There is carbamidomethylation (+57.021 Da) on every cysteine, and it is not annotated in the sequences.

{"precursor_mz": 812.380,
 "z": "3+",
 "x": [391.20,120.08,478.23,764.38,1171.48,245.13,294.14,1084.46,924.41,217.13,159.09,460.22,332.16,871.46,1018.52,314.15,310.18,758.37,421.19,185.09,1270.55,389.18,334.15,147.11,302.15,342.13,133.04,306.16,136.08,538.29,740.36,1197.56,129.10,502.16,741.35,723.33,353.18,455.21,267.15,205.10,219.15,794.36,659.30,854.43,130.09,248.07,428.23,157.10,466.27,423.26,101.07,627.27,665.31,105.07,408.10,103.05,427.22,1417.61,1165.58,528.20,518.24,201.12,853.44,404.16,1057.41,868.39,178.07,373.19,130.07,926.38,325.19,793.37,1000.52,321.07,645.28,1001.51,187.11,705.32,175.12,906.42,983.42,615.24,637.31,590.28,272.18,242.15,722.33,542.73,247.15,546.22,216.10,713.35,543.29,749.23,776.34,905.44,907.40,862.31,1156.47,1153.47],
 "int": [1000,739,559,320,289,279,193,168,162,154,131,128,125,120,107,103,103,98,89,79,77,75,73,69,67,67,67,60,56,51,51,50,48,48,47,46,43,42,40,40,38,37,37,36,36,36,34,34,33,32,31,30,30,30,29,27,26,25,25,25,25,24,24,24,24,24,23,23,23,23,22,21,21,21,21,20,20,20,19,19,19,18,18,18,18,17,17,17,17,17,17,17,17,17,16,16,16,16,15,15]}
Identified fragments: y1+ +K 147.11 | y2+ +Y 310.18 | y3+ +I 423.26 | y4+ +D 538.29 | y6+ +PE 764.38 | y7+ +C 924.41 | y8++ +C 542.73 | y9+ +S 1171.48 | y10+ +V 1270.55 | y11+ +F 1417.61 | b2+ +IS 201.12 | b6+ 659.30 | b7+ +V 758.37 | b8+ +I 871.46 | b9+ +F 1018.52 | b10+ +F 1165.58 | y1-H2O+ 129.10 | y1-NH3+ 130.09 | y9-H2O+ 1153.47 | b7-H2O+ 740.36 | b7-NH3+ 741.35 | b8-H2O+ 853.44 | b8-NH3+ 854.43 | b9-H2O+ 1000.52 | int PED 342.13 | int SCC 408.10 | int PEDI 455.21 | int CPED 502.16 | imm Q 101.07 | imm F 120.08 | imm C(cam) 133.04 | imm Y 136.08
Candidate: ISQTNDVIFFVSCCPEDIYK (very strong, 99%)
Modified residues: only the fixed ones | Elemental formula: C108H163N25O35S2 | Monoisotopic mass: 2434.1185 Da | Cleavages seen: 14 of 19 | Organism: Trypanosoma brucei | Precursor neutral mass: 2434.118 Da | Stretches of unproven order: I1-S2, Q3-D6, P15-E16

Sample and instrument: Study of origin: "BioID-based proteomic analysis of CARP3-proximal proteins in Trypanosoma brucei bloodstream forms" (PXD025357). The specimen is from Trypanosoma brucei. Experimental condition: material: cells; time: bloodstream form. Proteins were subjected to digestion with trypsin. Which instrument? Q Exactive. Note that fragments of known charge are reported as if singly charged.